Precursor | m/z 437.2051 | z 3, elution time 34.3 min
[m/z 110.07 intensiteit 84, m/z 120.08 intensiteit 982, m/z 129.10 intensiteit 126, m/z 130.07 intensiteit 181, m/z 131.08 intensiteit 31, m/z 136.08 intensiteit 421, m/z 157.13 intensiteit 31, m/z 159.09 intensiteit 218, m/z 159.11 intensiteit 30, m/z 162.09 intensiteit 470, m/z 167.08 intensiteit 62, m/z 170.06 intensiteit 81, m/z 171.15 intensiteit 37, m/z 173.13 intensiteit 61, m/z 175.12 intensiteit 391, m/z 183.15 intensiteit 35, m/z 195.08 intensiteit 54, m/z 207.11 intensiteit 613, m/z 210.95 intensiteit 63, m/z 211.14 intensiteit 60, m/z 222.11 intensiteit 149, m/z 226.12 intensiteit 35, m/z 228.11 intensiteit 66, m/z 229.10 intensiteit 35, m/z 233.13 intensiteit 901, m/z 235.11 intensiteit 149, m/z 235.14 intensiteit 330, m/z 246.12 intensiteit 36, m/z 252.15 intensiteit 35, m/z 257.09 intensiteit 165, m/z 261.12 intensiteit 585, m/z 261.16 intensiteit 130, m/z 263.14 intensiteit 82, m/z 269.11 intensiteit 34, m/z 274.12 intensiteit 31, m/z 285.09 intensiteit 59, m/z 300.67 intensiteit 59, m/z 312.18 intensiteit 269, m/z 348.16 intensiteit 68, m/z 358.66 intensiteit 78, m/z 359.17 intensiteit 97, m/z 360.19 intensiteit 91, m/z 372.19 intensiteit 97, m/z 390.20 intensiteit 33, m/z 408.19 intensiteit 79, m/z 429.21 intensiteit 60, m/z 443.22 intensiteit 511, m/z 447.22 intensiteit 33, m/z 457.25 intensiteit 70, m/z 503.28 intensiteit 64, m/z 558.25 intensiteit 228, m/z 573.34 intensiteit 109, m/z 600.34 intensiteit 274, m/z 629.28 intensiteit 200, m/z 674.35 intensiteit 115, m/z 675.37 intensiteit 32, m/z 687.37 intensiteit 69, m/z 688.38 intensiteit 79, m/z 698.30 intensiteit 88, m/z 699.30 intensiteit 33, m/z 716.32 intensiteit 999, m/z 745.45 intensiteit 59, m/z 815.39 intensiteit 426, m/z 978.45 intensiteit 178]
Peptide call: FSPYVSADMHR - firm
Modifications: none; Elemental formula: C58H84N16O17S; Precursor error: +1.0 ppm; From protein: COP9 signalosome complex subunit 1 (GPS1, Q13098); Residues: 378-388; Taxon: Homo sapiens; Residues the ladder does not order: F1-S2
Interpreted peaks: Imm-H (110.07), Imm-F (120.08), Imm-Y (136.08), y1 (175.12), a2 (207.11), y3^2 (222.11), internal-PY-CO (233.13), b2 (235.11), internal-YV-CO (235.14), internal-PY (261.12), internal-YV (263.14), internal-MH (269.11), y2 (312.18), internal-SPY (348.16), y6^2 (358.66), internal-PYV (360.19), y7^2 (408.19), y3 (443.22), internal-SPYV (447.22), y4 (558.25), y5 (629.28), y6-H2O (698.30), y6-NH3 (699.30), y6 (716.32), y7 (815.39), y8 (978.45)

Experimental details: The sample was obtained from Homo sapiens. MS2 fragmentation method: HCD.